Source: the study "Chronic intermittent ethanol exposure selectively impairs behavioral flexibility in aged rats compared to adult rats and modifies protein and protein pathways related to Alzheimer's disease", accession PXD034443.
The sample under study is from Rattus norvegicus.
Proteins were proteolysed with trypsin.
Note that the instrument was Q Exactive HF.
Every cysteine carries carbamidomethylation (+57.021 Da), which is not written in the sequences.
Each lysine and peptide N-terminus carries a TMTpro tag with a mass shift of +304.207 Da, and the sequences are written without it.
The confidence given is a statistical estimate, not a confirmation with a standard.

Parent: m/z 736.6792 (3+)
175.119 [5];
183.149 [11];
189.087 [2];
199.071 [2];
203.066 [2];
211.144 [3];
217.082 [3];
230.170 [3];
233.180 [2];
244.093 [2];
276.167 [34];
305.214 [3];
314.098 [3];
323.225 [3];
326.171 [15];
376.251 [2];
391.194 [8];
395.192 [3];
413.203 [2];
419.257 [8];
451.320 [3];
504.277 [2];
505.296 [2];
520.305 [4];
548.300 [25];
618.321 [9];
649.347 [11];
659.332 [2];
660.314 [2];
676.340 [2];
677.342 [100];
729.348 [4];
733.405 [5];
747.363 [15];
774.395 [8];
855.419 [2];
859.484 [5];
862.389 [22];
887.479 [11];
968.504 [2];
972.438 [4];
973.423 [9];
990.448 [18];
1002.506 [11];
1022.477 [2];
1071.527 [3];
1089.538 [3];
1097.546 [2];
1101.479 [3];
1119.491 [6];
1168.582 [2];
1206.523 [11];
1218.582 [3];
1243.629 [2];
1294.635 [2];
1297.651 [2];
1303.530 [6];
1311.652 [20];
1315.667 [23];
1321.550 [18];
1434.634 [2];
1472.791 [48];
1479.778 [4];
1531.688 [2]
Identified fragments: 175.119 [y1 +R], 276.167 [y2 +T], 391.194 [y3 +D], 504.277 [y4 +I], 618.321 [y5 +N], 747.363 [y6 +E], 862.389 [y7 +D], 990.448 [y8 +Q], 1119.491 [y9 +E], 1206.523 [y10 +S], 1321.550 [y11 +D], 1434.634 [y12 +I], 1531.688 [y13 +P], 419.257 [b1 +N], 548.300 [b2 +E], 677.342 [b3 +E], 774.395 [b4 +P], 887.479 [b5 +I], 1002.506 [b6 +D], 1089.538 [b7 +S], 1218.582 [b8 +E], 729.348 [y6-H2O], 972.438 [y8-H2O], 973.423 [y8-NH3], 1101.479 [y9-H2O], 1303.530 [y11-H2O], 659.332 [b3-H2O], 660.314 [b3-NH3], 1071.527 [b7-H2O], 520.305 [a2], 649.347 [a3], 859.484 [a5], 183.149 [int. PI-CO], 189.087 [int. SE-CO], 199.071 [int. SE-H2O], 203.066 [int. DS], 211.144 [int. PI], 217.082 [int. SE], 244.093 [int. QD], 326.171 [int. PID], 413.203 [int. PIDS], 305.214 [whole tag]
Assignment: NEEPIDSEQDENIDTR (confident)
Chemical formula: C83[13C]7H143N23[15N]2O39
Calculated mass: 2207.0151 Da
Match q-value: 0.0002